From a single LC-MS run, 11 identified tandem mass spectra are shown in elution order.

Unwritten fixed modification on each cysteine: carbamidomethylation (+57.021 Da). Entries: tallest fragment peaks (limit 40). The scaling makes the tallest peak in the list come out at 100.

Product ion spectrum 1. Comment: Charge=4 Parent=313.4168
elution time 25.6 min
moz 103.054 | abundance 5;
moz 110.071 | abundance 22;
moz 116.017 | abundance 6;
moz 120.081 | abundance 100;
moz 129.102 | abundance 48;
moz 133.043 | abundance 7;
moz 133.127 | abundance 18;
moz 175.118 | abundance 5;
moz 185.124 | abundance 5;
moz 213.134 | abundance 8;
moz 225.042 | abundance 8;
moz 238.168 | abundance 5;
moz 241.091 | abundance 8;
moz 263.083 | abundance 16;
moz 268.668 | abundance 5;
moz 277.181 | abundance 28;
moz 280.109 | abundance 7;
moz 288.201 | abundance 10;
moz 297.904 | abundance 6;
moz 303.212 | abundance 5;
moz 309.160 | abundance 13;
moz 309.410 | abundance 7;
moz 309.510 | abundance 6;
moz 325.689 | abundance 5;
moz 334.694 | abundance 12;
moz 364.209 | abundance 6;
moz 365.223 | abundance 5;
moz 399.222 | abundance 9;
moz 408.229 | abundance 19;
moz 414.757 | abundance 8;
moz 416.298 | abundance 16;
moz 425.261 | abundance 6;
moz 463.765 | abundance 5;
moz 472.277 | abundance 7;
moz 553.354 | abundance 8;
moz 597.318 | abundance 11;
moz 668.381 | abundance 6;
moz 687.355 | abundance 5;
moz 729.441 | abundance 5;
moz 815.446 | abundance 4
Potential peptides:
* CFKFDHLRK (prob. 99%)
Precursor error: -0.7 ppm
Measured neutral mass: 1249.638 Da
Residues whose order the peaks leave open: R8-K9
Annotation: immonium H (110.071); immonium F (120.081); y(1)-H2O (129.102); a(1) (133.043); y(4)+++ (185.124); y(4)-NH3++ (268.668); y(4)++ (277.181); a(2) (280.109); y(2) (303.212); p-NH3++++ (309.160); p-NH3++++ 13C (309.410); y(5)-H2O++ (325.689); y(5)++ (334.694); y(8)+++ (364.209); y(6)-H2O++ (399.222); y(6)++ (408.229); y(3) (416.298); y(7)-NH3++ (463.765); y(7)++ (472.277); y(4) (553.354); y(5) (668.381); y(6) (815.446)

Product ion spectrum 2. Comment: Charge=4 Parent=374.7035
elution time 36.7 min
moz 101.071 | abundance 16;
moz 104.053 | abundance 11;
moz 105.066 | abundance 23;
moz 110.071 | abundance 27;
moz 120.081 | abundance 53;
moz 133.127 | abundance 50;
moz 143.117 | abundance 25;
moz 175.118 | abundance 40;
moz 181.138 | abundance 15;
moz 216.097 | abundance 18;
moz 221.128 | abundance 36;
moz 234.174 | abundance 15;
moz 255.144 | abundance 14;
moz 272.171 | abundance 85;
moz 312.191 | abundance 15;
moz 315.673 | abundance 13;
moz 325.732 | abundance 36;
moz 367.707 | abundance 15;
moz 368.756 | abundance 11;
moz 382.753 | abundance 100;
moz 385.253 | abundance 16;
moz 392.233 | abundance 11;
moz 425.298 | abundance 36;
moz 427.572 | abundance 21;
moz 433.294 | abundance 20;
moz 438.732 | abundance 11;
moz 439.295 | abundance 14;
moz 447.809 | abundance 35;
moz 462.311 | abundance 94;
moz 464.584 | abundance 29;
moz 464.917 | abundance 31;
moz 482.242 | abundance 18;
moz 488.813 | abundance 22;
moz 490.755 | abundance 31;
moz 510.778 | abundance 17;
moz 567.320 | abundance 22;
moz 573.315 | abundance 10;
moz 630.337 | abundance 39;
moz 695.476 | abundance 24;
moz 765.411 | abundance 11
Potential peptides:
* SQFIRPHGGMLPR (prob. 99%)
Precursor error: -1.9 ppm
Measured neutral mass: 1494.785 Da
Residues whose order the peaks leave open: S1-Q2, R5-H7
Annotation: immonium Q (101.071); immonium M (104.053); immonium H (110.071); immonium F (120.081); y(1) (175.118); b(2) (216.097); y(2)-NH3 (255.144); y(2) (272.171); y(6)++ (315.673); y(3) (385.253); y(11)+++ (427.572); b(9)-NH3++ (482.242); b(9)++ (490.755); y(9)++ (510.778); y(10)++ (567.320); y(5) (573.315); y(6) (630.337)

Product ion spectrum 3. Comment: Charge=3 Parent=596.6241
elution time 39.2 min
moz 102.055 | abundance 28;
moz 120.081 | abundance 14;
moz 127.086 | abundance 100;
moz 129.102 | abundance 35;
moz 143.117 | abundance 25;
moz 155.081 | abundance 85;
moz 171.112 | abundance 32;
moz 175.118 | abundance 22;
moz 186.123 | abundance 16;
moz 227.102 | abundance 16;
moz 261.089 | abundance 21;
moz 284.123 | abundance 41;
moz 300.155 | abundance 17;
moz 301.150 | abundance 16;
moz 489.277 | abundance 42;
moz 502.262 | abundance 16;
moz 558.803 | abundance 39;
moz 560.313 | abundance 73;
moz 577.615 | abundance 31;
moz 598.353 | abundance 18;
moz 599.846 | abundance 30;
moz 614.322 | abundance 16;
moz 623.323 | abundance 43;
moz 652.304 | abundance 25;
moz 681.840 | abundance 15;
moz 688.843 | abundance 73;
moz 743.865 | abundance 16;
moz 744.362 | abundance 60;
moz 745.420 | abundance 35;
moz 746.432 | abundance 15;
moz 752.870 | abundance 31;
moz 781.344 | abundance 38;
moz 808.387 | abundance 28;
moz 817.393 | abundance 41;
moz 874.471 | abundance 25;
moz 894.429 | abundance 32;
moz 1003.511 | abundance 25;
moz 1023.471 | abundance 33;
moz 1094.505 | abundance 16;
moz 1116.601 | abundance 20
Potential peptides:
* GPEQMELEEGKAGSGLR (prob. 99%)
Precursor error: -0.8 ppm
Measured neutral mass: 1786.850 Da
Residues whose order the peaks leave open: E9-K11, G13-L16
Annotation: immonium E (102.055); a(2) (127.086); int GL-CO (143.117); b(2) (155.081); int GL (171.112); y(1) (175.118); int GK (186.123); int PE (227.102); int ME (261.089); b(3) (284.123); y(5) (489.277); y(10)++ (502.262); y(11)++ (558.803); y(6) (560.313); y(16)+++ (577.615); y(12)-H2O++ (614.322); y(12)++ (623.323); y(13)++ (688.843); y(14)-H2O++ (743.865); y(14)-NH3++ (744.362); y(14)++ (752.870); y(15)-H2O++ (808.387); y(15)++ (817.393); y(9) (874.471); p++ (894.429); y(10) (1003.511); y(11) (1116.601)

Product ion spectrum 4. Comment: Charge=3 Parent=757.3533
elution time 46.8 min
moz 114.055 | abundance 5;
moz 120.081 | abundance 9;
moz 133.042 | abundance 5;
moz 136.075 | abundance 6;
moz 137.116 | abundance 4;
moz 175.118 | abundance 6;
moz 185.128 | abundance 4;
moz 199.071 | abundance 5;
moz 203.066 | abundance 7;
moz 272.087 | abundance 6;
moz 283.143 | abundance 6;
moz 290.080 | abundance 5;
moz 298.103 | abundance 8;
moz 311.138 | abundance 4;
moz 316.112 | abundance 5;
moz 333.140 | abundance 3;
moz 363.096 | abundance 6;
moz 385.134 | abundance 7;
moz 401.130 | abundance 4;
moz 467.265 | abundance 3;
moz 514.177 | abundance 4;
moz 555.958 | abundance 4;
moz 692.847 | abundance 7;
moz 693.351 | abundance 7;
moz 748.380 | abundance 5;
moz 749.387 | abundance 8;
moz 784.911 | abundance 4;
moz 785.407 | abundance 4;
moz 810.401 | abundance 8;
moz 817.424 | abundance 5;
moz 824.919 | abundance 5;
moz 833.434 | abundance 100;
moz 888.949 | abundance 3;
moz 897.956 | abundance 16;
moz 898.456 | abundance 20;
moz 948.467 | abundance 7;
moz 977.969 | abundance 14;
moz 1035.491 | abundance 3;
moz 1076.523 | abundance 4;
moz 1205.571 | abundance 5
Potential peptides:
* (ac)-ASDCEPALNQAEGRNPTLER (prob. 90%)
Precursor error: -0.6 ppm
Measured neutral mass: 2269.038 Da
Residues whose order the peaks leave open: N9-E19
Annotation: b(1) (114.055); immonium C(cam) (133.042); y(1) (175.118); int AL (185.128); int SD (203.066); int CE (290.080); b(3)-H2O (298.103); b(3) (316.112); int SDC (363.096); y(12)++ (692.847); y(12)++ 13C (693.351); y(13)++ (749.387); y(14)++ (784.911); y(14)++ 13C (785.407); y(15)-NH3++ (824.919); y(15)++ (833.434); y(16)-H2O++ (888.949); y(16)++ (897.956); y(16)++ 13C (898.456); y(17)++ (977.969); y(18)++ (1035.491)

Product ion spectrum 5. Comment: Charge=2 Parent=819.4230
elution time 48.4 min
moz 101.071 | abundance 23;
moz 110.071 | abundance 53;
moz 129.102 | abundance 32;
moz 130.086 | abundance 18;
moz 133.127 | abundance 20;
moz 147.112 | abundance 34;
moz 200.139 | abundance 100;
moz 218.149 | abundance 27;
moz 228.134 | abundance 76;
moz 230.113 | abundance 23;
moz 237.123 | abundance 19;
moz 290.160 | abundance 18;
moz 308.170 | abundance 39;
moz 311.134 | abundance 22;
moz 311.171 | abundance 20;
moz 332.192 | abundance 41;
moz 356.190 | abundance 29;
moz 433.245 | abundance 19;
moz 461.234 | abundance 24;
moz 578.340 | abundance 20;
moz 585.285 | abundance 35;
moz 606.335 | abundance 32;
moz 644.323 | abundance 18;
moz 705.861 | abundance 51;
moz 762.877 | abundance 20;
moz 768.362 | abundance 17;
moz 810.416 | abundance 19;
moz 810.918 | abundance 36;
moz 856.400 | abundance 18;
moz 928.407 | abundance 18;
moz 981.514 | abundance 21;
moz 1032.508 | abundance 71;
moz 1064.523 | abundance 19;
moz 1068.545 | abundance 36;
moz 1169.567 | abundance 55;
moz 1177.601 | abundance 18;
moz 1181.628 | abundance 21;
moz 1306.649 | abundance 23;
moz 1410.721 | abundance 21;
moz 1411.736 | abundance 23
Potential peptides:
* LNAGLHGNWTLENAK (prob. 99%)
Precursor error: -0.4 ppm
Measured neutral mass: 1636.831 Da
Residues whose order the peaks leave open: A3-G4, G7-T10
Annotation: immonium H (110.071); y(1)-H2O (129.102); y(1)-NH3 (130.086); y(1) (147.112); a(2) (200.139); y(2) (218.149); b(2) (228.134); int GLH (308.170); y(3) (332.192); b(4) (356.190); y(4) (461.234); a(6) (578.340); y(10)++ (585.285); b(6) (606.335); y(13)++ (705.861); y(14)++ (762.877); p-H2O++ (810.416); p-H2O++ 13C (810.918); y(9) (1032.508); b(10) (1064.523); y(10) (1169.567); b(11) (1177.601); b(12) (1306.649); y(13) (1410.721); y(13) 13C (1411.736)

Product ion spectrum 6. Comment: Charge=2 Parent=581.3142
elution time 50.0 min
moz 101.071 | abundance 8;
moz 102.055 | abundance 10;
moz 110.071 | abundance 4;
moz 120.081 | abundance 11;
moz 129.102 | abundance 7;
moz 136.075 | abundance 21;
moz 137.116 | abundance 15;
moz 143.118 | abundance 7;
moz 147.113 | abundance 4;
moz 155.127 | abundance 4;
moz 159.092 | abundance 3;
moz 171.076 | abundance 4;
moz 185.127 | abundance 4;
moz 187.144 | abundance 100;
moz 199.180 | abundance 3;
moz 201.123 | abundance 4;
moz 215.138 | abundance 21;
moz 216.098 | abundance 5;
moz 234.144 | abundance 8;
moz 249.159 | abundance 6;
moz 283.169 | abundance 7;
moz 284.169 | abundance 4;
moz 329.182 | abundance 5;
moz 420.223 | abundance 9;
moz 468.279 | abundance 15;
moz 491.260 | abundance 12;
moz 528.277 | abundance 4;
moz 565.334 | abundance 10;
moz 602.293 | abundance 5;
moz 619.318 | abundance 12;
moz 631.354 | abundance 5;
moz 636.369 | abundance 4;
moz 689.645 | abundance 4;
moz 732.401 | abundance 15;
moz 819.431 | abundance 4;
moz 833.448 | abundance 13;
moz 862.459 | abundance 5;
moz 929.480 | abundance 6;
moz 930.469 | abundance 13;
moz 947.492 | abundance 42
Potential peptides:
* TLNTLQAWSK (prob. 99%)
Precursor error: -4.4 ppm
Measured neutral mass: 1160.614 Da
Residues whose order the peaks leave open: T1-L2
Annotation: immonium Q (101.071); y(1)-H2O (129.102); y(1) (147.113); immonium W (159.092); a(2) (187.144); b(2) (215.138); int NT (216.098); y(2) (234.144); b(3) (329.182); y(3) (420.223); y(4) (491.260); y(5)-NH3 (602.293); y(5) (619.318); y(6) (732.401); y(7) (833.448); y(8)-H2O (929.480); y(8)-NH3 (930.469); y(8) (947.492)

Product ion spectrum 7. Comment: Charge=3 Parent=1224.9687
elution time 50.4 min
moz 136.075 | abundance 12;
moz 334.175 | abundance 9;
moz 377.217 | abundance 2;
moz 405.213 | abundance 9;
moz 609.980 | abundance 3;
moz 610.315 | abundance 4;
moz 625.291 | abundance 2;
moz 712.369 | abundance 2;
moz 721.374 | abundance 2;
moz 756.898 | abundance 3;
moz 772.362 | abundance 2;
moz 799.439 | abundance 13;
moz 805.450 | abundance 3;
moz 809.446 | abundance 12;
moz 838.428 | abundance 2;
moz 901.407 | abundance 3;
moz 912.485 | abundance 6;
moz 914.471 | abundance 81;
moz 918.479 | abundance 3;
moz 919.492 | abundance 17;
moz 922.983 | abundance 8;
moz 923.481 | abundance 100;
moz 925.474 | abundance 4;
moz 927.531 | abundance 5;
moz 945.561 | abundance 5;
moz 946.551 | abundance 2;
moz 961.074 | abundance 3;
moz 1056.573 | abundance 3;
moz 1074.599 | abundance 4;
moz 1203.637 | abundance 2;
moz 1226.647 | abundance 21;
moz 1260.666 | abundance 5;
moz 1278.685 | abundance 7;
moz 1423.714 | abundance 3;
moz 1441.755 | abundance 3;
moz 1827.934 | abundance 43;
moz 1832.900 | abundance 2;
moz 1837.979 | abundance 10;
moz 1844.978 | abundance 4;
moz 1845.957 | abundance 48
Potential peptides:
* VTPTFDTMGLREDLLRGIYAYGFEKPSAIQQR (prob. 90%)
Precursor error: +2.0 ppm
Measured neutral mass: 3671.884 Da
Residues whose order the peaks leave open: V1-R11, E12-R16, G17-A20, P26-R32
Annotation: immonium Y (136.075); int GIY (334.175); int FEK (405.213); b(11)++ (610.315); y(12)++ (712.369); y(7) (799.439); y(16)++ (914.471); b(16)++ (923.481); y(8) (927.531); y(9) (1056.573); y(10) (1203.637); y(11) (1260.666); y(12) (1423.714); y(16) (1827.934); b(16) (1845.957)

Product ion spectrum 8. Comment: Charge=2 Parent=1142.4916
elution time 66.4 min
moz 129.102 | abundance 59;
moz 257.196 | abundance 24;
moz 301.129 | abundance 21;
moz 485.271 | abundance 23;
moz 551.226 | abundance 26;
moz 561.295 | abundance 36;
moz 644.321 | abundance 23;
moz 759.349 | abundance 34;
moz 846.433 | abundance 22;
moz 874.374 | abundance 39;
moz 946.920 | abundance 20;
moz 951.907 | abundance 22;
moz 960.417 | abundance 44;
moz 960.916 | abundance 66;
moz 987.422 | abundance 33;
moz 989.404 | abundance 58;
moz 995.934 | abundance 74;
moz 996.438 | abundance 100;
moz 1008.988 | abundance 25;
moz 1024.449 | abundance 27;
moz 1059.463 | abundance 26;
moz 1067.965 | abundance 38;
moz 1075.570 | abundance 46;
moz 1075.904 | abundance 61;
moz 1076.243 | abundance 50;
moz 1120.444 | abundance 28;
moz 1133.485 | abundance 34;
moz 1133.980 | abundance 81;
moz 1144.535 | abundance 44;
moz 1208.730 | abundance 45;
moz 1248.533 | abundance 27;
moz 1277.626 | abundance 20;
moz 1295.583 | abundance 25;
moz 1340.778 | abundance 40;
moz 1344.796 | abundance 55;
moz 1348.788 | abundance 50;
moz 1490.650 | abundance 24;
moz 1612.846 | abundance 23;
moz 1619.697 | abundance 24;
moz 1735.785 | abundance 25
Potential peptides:
* KKEEEDDDMKELENWAGSM (prob. 99%)
Precursor error: +0.7 ppm
Measured neutral mass: 2282.969 Da
Residues whose order the peaks leave open: E11-L12
Annotation: b(2) (257.196); int NW (301.129); y(5) (551.226); b(5) (644.321); b(6) (759.349); b(7) (874.374); b(15)-NH3++ (951.907); b(15)++ (960.417); b(15)++ 13C (960.916); b(16)-NH3++ (987.422); b(8) (989.404); b(16)++ (995.934); b(16)++ 13C (996.438); b(17)++ (1024.449); b(18)-NH3++ (1059.463); b(18)++ (1067.965); b(9) (1120.444); p-H2O++ (1133.485); p-NH3++ (1133.980); b(10) (1248.533); y(11) (1295.583); b(12) (1490.650); b(13) (1619.697)

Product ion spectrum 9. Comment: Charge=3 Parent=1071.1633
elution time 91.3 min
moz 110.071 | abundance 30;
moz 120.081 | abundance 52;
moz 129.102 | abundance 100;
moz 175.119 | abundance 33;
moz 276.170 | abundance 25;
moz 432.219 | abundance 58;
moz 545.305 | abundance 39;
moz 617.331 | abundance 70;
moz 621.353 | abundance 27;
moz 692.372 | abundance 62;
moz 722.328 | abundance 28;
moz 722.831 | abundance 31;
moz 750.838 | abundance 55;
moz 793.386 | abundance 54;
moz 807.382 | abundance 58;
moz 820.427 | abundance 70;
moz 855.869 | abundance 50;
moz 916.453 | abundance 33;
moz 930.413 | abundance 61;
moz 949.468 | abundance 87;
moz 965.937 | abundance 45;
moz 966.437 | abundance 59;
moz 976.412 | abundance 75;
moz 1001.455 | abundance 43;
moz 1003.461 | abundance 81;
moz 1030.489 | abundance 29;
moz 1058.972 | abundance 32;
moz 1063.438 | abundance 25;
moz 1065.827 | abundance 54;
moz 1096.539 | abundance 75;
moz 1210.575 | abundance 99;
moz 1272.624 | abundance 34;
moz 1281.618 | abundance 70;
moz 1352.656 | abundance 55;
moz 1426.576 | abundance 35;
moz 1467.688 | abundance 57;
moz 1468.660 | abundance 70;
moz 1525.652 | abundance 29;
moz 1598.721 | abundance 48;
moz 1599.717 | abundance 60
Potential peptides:
* KFTLDCTHPVEDGIMDAANFEQFLQER (prob. 99%)
Precursor error: -2.2 ppm
Measured neutral mass: 3210.468 Da
Residues whose order the peaks leave open: K1-F2, T3-H8, P9-D12, Q25-E26
Annotation: immonium H (110.071); immonium F (120.081); y(1) (175.119); b(2) (276.170); y(3) (432.219); y(4) (545.305); y(5) (692.372); b(12)++ (722.328); b(12)++ 13C (722.831); b(13)++ (750.838); b(14)++ (807.382); y(6) (820.427); b(16)++ (930.413); y(7) (949.468); b(17)++ (965.937); b(17)++ 13C (966.437); b(18)++ (1001.455); b(8) (1003.461); y(8) (1096.539); y(9) (1210.575); y(10) (1281.618); y(11) (1352.656); y(12) (1467.688); y(25)++ (1468.660); y(13) (1598.721); y(13) 13C (1599.717)

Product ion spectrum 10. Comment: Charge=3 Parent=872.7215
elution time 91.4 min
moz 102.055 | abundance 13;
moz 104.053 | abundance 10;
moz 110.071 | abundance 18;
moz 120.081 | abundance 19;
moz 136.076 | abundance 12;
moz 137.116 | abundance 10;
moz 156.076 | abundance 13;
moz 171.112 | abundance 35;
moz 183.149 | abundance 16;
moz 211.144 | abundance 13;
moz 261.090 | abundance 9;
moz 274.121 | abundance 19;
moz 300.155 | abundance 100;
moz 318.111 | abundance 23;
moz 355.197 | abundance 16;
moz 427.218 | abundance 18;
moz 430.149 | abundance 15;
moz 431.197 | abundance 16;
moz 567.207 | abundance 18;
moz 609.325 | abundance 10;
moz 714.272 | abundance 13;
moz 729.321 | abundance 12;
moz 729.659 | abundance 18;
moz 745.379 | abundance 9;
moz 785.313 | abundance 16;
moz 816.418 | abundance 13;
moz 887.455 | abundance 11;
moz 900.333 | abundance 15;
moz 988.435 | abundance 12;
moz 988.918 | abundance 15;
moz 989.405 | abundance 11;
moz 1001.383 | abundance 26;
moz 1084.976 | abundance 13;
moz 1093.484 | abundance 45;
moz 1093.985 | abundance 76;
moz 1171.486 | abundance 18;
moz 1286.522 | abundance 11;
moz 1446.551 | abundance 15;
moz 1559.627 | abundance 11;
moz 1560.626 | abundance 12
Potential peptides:
* IGEMPLTDSILCDGLTDAFHNCH (prob. 99%)
Precursor error: -1.1 ppm
Measured neutral mass: 2615.143 Da
Residues whose order the peaks leave open: I1-G2, P5-I10, G14-L15, N21-C22
Annotation: immonium E (102.055); immonium M (104.053); immonium H (110.071); immonium F (120.081); y(1) (156.076); b(2) (171.112); int PL-CO (183.149); int PL (211.144); int EM (261.090); int LC (274.121); b(3) (300.155); int GEM (318.111); int PLTD (427.218); y(3) (430.149); b(4) (431.197); y(4) (567.207); y(5) (714.272); y(6) (785.313); y(7) (900.333); y(8) (1001.383); y(19)-NH3++ (1084.976); y(19)++ (1093.484); y(19)++ 13C (1093.985); y(10) (1171.486); y(11) (1286.522); y(12) (1446.551); y(13) (1559.627); y(13) 13C (1560.626)

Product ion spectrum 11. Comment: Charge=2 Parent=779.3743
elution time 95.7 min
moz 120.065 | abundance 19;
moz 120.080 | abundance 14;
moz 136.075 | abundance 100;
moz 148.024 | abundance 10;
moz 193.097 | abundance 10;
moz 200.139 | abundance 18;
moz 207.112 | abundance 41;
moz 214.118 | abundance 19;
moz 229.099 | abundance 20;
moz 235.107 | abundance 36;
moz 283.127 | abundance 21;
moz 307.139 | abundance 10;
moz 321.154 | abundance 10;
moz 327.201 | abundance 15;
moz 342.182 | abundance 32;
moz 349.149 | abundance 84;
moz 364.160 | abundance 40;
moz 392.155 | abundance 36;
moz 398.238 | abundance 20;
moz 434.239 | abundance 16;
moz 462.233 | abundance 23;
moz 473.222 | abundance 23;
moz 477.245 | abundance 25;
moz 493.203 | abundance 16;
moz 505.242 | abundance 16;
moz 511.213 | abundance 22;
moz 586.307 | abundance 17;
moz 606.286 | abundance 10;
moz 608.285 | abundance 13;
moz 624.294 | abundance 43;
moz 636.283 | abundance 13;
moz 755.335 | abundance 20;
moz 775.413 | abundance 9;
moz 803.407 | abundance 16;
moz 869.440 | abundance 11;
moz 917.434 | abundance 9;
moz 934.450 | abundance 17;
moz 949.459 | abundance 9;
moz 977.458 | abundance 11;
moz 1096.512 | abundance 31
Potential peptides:
* SFNLPMLMLGGGGYT (prob. 99%)
Precursor error: -1.7 ppm
Measured neutral mass: 1556.734 Da
Residues whose order the peaks leave open: S1-F2, P5-L7
Annotation: y(1) (120.065); immonium F (120.080); immonium Y (136.075); a(2) (207.112); int PM (229.099); b(2) (235.107); y(2) (283.127); a(3) (321.154); int LPM (342.182); b(3) (349.149); a(4) (434.239); b(4) (462.233); int PMLM (473.222); y(6)-H2O (493.203); y(6) (511.213); int PMLML (586.307); y(7)-H2O (606.286); y(7) (624.294); y(8) (755.335); a(7) (775.413); b(7) (803.407); b(8) (934.450); y(11) (1096.512)

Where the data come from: The material is from Homo sapiens. The sample: extract: whole proteome; method: triplex SILAC (light/medium/heavy), basic reversed-phase fractionation, Q Exactive; silac mix: light lenalidomide 1 uM, medium lenalidomide 10 uM, heavy DMSO; fraction: 11. Note that fragmentation was by HCD.